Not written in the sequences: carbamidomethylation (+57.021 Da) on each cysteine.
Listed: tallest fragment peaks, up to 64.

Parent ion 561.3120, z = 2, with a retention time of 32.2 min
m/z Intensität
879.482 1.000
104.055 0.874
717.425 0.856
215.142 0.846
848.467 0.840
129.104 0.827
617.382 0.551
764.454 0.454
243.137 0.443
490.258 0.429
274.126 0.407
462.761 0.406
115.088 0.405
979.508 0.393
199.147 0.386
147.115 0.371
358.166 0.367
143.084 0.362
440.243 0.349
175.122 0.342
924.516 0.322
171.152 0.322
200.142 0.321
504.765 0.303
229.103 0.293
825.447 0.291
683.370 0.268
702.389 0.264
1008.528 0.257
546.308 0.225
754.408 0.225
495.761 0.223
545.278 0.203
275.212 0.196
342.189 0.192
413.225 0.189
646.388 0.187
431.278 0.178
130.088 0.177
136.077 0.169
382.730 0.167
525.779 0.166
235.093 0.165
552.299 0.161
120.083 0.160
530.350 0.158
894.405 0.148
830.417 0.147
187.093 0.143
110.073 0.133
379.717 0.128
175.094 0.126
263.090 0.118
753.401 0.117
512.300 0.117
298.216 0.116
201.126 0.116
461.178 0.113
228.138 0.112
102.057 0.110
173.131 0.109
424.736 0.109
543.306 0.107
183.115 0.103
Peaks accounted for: y(1) +R = 175.12; y(3) +QK = 431.28; y(4) +V = 530.35; y(5) +S = 617.38; y(6) +F = 764.45; y(6)^2 = 382.73; y(7) +D = 879.48; y(7)^2 = 440.24; y(8) +E = 1008.53; y(8)^2 = 504.77; b(2) +LE = 243.14; b(3) +D = 358.17; y(8)-18^2 = 495.76; a(2) = 215.14; precursor-18^2 = 552.30; imm E = 102.06; imm F = 120.08
Rank 1: LEDFSVQKR
Conf.: firm
PTMs: none
Monoisotopic mass: 1120.5877 Da
Precursor mass error: +19.4 ppm
Cleavages seen: 7 of 8
Observed mass: 1120.609 Da
Order not shown by the fragments: Q7-K8

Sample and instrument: The sample: material: bacterial cells; medium: meat simulation medium; time: exponential growth phase. Protease for the digest: trypsin. Instrument: Q Exactive HF-X, HCD.